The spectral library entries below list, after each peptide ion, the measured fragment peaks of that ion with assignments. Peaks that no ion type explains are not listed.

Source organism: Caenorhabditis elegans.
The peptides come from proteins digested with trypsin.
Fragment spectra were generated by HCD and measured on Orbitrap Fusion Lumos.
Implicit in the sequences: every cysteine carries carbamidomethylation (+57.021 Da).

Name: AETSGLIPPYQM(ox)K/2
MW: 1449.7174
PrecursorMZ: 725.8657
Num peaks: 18
129.103 4 y1-H2O+
136.076 5 imm(Y)
147.112 3 y1+
173.092 5 a2+
201.088 9 b2+
258.147 6 int. SGL
359.193 7 int. TSGL
446.194 5 b5+
486.234 8 int. PPYQ
531.280 7 a6+
541.266 13 b6-H2O+
559.270 11 b6+
575.313 5 y10++
672.358 5 b7+
682.319 6 y5+
715.382 48 y6-CH4SO+
779.378 100 y6+
892.464 11 y7+
Probability correct: 99%

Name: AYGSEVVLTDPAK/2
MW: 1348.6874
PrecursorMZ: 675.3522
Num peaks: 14
129.103 18 y1-H2O+
136.076 50 imm(Y)
147.114 27 y1+
207.114 100 a2+
235.109 32 b2+
315.205 78 y3+
430.232 27 y4+
531.279 20 y5+
644.368 38 y6+
743.436 73 y7+
842.504 47 y8+
971.547 27 y9+
1058.572 18 y10+
1115.602 94 y11+
Probability correct: 99%